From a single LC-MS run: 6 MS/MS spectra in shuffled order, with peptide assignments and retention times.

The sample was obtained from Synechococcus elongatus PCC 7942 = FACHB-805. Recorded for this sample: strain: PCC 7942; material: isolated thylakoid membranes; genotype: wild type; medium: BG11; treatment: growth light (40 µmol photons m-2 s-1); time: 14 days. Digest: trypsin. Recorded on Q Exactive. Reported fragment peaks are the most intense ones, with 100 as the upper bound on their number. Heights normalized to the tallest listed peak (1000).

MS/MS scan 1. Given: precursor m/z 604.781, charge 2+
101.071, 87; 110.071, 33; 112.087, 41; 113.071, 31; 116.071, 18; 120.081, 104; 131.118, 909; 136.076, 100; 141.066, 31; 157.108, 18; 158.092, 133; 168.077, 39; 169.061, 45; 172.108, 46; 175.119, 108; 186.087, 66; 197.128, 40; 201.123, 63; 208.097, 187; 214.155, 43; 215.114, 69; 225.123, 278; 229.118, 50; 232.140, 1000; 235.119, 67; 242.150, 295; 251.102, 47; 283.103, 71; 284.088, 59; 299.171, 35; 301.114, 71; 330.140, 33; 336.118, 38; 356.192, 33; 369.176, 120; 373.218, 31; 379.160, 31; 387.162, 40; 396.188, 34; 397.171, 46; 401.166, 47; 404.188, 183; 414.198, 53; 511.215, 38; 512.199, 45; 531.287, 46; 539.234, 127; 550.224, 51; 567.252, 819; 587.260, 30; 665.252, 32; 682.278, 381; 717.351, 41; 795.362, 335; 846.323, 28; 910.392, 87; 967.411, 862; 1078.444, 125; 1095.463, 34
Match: LQGDIDYGDGR
Probability: 0.99
Peak assignments: {"101.071": "imm. Q", "112.087": "imm. R-NH3", "136.076": "imm. Y", "157.108": "y1-H2O", "158.092": "y1-NH3", "175.119": "y1", "186.087": "int. QG", "201.123": "int. DI-CO", "214.155": "a2", "215.114": "y2-NH3", "225.123": "b2-NH3", "229.118": "int. DI", "232.140": "y2", "242.150": "b2", "299.171": "b3", "301.114": "int. QGD", "330.140": "y3-NH3", "336.118": "int. DYG", "387.162": "y4-NH3", "396.188": "b4-H2O", "397.171": "b4-NH3", "401.166": "int. GDID", "404.188": "y4", "414.198": "b4", "539.234": "y10-H2O++", "550.224": "y5-NH3", "567.252": "y5", "665.252": "y6-NH3", "682.278": "y6", "795.362": "y7", "910.392": "y8", "967.411": "y9", "1078.444": "y10-NH3", "1095.463": "y10"}
Retention time: 32.4 min

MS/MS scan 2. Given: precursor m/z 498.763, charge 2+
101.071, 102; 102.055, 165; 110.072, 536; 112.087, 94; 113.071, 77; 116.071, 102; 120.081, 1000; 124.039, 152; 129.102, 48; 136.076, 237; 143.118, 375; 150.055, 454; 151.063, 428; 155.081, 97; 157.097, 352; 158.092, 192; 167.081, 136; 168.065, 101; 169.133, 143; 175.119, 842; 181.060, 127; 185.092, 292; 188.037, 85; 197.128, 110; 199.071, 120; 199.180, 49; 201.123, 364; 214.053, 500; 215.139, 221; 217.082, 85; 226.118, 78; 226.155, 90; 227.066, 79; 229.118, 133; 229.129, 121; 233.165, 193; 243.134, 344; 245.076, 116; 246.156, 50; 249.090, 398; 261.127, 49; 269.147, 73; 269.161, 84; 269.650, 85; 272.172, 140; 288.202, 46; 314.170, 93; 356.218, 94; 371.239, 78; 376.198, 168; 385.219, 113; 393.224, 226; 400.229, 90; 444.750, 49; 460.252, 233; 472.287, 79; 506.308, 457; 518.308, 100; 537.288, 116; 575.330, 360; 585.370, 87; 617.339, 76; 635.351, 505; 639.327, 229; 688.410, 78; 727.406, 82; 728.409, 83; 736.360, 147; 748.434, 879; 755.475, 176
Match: TM(+15.99)LEIFAR
Probability: 0.99
Peak assignments: {"102.055": "imm. E", "112.087": "imm. R-NH3", "120.081": "imm. F", "158.092": "y1-NH3", "175.119": "y1", "185.092": "b2-CH4SO", "229.129": "y2-NH3", "246.156": "y2", "249.090": "b2", "356.218": "int. LEI", "376.198": "y3-NH3", "393.224": "y3", "506.308": "y4", "617.339": "y5-H2O", "635.351": "y5", "748.434": "y6"}
Retention time: 46.7 min

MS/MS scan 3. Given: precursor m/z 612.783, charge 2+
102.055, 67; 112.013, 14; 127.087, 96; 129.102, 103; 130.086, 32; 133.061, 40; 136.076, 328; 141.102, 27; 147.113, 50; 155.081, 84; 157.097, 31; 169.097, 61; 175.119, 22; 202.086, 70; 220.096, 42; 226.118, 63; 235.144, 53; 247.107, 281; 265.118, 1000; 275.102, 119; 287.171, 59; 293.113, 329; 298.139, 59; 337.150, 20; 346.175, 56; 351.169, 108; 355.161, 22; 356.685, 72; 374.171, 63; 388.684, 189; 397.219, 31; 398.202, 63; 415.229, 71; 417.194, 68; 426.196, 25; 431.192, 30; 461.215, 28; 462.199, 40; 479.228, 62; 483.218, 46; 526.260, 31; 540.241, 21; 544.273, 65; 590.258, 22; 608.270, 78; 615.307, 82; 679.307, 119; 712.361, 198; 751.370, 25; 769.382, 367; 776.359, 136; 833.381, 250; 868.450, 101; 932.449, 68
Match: EYVGPAEQGM(+15.99)K
Probability: 0.99
Peak assignments: {"102.055": "a1", "127.087": "int. GP-CO", "129.102": "y1-H2O", "130.086": "y1-NH3", "136.076": "imm. Y", "141.102": "int. PA-CO", "147.113": "y1", "155.081": "int. GP", "157.097": "int. VG", "169.097": "int. PA", "226.118": "int. GPA", "265.118": "a2", "275.102": "b2-H2O", "287.171": "y3-CH4SO", "293.113": "b2", "298.139": "int. PAE", "351.169": "y3", "355.161": "int. GPAE", "356.685": "y7-CH4SO++", "374.171": "b3-H2O", "388.684": "y7++", "415.229": "y4-CH4SO", "417.194": "y8++", "426.196": "int. PAEQ", "431.192": "b4-H2O", "461.215": "y4-H2O", "462.199": "y4-NH3", "479.228": "y4", "483.218": "int. PAEQG", "544.273": "y5-CH4SO", "590.258": "y5-H2O", "608.270": "y5", "615.307": "y6-CH4SO", "679.307": "y6", "712.361": "y7-CH4SO", "769.382": "y8-CH4SO", "776.359": "y7", "833.381": "y8", "868.450": "y9-CH4SO", "932.449": "y9"}
Retention time: 24.1 min

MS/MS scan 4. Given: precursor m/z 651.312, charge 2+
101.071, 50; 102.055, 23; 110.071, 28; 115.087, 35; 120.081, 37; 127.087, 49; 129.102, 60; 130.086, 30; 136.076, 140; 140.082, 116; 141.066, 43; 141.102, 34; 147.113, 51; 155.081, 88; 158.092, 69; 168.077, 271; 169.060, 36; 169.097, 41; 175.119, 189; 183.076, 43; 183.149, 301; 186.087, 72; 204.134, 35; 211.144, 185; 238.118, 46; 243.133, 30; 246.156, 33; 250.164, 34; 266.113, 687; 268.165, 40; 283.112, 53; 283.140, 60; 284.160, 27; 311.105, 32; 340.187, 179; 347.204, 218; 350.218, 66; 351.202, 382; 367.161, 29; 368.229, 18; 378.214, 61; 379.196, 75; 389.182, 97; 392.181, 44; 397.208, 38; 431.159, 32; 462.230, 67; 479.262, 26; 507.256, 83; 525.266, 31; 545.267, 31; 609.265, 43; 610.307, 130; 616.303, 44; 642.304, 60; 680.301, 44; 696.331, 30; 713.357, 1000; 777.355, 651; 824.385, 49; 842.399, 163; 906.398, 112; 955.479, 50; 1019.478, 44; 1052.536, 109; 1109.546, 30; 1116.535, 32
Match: QGPLEPAM(+15.99)DTAR
Probability: 0.99
Peak assignments: {"101.071": "a1", "102.055": "imm. E", "127.087": "int. GP-CO", "141.102": "int. PA-CO", "155.081": "int. GP", "158.092": "a2", "168.077": "b2-H2O", "169.060": "b2-NH3", "169.097": "int. PA", "175.119": "y1", "183.149": "int. PL-CO", "186.087": "b2", "211.144": "int. PL", "243.133": "int. LE", "246.156": "y2", "266.113": "b3-NH3", "268.165": "int. GPL", "283.140": "b3", "340.187": "int. PLE", "347.204": "y3", "378.214": "b4-H2O", "379.196": "b4-NH3", "389.182": "y7++", "397.208": "int. GPLE", "431.159": "int. PAM(+15.99)D", "462.230": "y4", "507.256": "b5-H2O", "525.266": "b5", "545.267": "y5-CH4SO", "609.265": "y5", "616.303": "y6-CH4SO", "642.304": "p-H2O++", "680.301": "y6", "713.357": "y7-CH4SO", "777.355": "y7", "842.399": "y8-CH4SO", "906.398": "y8", "955.479": "y9-CH4SO", "1019.478": "y9", "1052.536": "y10-CH4SO", "1116.535": "y10"}
Retention time: 30.3 min

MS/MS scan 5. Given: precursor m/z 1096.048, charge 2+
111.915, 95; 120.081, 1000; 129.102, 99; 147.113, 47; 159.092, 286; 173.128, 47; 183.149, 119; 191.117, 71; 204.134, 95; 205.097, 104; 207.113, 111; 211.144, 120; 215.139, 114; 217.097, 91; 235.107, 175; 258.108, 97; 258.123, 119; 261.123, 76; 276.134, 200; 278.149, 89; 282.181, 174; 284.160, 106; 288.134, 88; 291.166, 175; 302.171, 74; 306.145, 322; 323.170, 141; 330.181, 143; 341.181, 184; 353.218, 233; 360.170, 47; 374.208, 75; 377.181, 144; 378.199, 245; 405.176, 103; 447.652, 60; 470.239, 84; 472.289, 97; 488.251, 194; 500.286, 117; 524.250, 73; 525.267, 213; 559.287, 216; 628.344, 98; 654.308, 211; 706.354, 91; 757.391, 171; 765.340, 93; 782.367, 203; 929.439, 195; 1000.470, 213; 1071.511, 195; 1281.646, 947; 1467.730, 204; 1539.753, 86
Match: FSLTGFAWPLAAFQEFSSGK
Probability: 0.99
Peak assignments: {"120.081": "imm. F", "129.102": "y1-H2O", "147.113": "y1", "159.092": "imm. W", "183.149": "int. PL-CO", "204.134": "y2", "205.097": "int. GF", "207.113": "a2", "211.144": "int. PL", "215.139": "int. LT", "217.097": "b2-H2O", "235.107": "b2", "258.108": "int. QE", "258.123": "int. AW", "276.134": "int. FQ", "282.181": "int. PLA", "284.160": "int. SLT-H2O", "288.134": "int. TGF-H2O", "291.166": "y3", "302.171": "int. SLT", "306.145": "int. TGF", "330.181": "b3-H2O", "353.218": "int. PLAA", "377.181": "int. TGFA", "378.199": "y4", "405.176": "int. FQE", "488.251": "b5-H2O", "500.286": "int. PLAAF", "525.267": "y5", "628.344": "int. PLAAFQ", "654.308": "y6", "706.354": "b7-H2O", "765.340": "y7-NH3", "782.367": "y7", "929.439": "y8", "1000.470": "y9", "1071.511": "y10", "1281.646": "y12", "1467.730": "y13"}
Retention time: 89.2 min

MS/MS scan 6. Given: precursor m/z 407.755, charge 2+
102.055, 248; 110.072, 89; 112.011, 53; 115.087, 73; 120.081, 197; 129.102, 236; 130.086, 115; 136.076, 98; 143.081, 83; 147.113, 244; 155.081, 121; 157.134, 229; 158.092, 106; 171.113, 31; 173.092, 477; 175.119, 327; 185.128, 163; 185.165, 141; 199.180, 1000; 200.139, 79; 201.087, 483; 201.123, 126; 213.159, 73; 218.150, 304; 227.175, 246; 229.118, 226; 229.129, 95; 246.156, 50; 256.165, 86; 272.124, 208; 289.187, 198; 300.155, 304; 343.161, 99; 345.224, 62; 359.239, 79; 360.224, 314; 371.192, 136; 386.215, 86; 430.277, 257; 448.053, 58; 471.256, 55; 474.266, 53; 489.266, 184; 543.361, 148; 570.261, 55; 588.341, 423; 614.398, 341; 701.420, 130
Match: LLVEAAAK
Probability: 0.99
Peak assignments: {"102.055": "imm. E", "129.102": "y1-H2O", "130.086": "y1-NH3", "147.113": "y1", "199.180": "a2", "200.139": "y2-H2O", "201.123": "y2-NH3", "218.150": "y2", "227.175": "b2", "272.124": "int. EAA", "289.187": "y3", "300.155": "int. VEA", "343.161": "int. EAAA", "360.224": "y4", "371.192": "int. VEAA", "471.256": "y5-H2O", "489.266": "y5", "588.341": "y6", "701.420": "y7"}
Retention time: 31.1 min